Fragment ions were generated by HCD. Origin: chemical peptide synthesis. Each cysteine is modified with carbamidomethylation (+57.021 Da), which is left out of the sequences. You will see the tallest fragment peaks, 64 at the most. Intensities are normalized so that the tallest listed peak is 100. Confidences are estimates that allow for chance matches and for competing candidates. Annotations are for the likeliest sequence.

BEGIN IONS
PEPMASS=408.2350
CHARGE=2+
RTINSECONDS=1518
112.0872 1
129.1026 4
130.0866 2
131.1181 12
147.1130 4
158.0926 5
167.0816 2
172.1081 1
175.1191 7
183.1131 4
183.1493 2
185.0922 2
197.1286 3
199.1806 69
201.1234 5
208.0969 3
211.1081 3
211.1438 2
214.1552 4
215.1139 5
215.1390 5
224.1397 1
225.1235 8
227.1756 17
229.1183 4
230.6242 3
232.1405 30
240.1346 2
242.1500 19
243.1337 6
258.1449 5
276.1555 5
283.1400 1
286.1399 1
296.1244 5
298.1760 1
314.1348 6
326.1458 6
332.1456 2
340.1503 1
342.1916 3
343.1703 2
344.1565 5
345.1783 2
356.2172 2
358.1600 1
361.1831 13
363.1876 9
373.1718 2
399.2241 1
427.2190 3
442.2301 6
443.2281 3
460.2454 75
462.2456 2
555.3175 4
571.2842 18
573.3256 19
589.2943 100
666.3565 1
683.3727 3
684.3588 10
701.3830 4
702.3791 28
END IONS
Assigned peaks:
- y1, 175.1191
- y2, 232.1405
- y3, 361.1831
- y5, 589.2943
- y6, 702.3791
- b2, 227.1756
- b3, 356.2172
- y1-NH3, 158.0926
- y2-NH3, 215.1139
- y3-H2O, 343.1703
- y3-NH3, 344.1565
- y4-NH3, 443.2281
- y5-H2O, 571.2842
- a2, 199.1806
- int. EV-CO, 201.1234
- int. EV-H2O, 211.1081
- int. LE-CO, 215.1390
- int. LE-H2O, 225.1235
- int. EV, 229.1183
- int. LE, 243.1337
- int. VEG, 286.1399
- int. EVE-H2O, 340.1503
- int. EVE, 358.1600
- imm. R-NH3, 112.0872
Proposed peptide: LLEVEGR - 0.99
Mass error: +0.7 ppm
Share of listed intensity explained: 58%
Stretches of unproven order: none